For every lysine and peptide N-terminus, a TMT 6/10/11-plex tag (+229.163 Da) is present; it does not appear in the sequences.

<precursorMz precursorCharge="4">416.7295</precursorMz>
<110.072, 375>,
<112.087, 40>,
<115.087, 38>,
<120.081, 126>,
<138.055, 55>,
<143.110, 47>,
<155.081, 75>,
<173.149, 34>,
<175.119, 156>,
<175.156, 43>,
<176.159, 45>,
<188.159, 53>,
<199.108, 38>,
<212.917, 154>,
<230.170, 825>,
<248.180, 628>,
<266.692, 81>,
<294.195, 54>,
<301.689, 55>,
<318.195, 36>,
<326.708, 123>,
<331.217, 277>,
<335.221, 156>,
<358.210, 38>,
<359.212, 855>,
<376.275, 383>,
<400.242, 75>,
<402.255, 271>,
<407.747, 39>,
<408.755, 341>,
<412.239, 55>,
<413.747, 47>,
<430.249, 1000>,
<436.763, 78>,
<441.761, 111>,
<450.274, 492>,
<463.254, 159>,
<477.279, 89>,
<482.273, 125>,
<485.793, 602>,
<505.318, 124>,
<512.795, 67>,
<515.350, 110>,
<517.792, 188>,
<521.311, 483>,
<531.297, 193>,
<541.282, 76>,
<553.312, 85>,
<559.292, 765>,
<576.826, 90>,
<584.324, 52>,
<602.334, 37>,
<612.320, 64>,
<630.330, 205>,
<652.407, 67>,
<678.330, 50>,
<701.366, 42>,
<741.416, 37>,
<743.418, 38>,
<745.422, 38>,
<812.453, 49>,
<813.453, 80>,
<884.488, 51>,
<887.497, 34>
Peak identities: 376.275 y1+ +K; 266.692 y2++ +R; 335.221 y3++ +H; 408.755 y4++ +F; 482.273 y5++ +M(ox); 517.792 y6++ +A; 553.312 y7++ +A; 359.212 b1+ +E; 430.249 b2+ +A; 559.292 b3+ +E; 630.330 b4+ +A; 701.366 b5+ +A; 515.350 y2-NH3+; 652.407 y3-NH3+; 326.708 y3-NH3++; 400.242 y4-NH3++; 450.274 y5-CH4SO++; 485.793 y6-CH4SO++; 521.311 y7-CH4SO++; 412.239 b2-H2O+; 541.282 b3-H2O+; 612.320 b4-H2O+; 331.217 a1+; 402.255 a2+; 531.297 a3+; 602.334 a4+; 110.072 imm(H); 112.087 imm(R-NH3); 120.081 imm(F); 230.170 tag ion
Candidate sequences:
* EAEAAM(ox)FHRK | 0.99
Chemical formula: C67[13C]8H120N18[15N]2O20S
Theoretical neutral mass: 1662.8918 Da
Precursor error: -1.7 ppm
Matched intensity: 75%
Bonds covered: 9 of 9
Organism: Equus caballus
Precursor neutral mass: 1662.889 Da

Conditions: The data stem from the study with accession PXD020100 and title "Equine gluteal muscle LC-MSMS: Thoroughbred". organism=Equus caballus. The proteins had been digested by trypsin. Analysis was carried out on Q Exactive HF.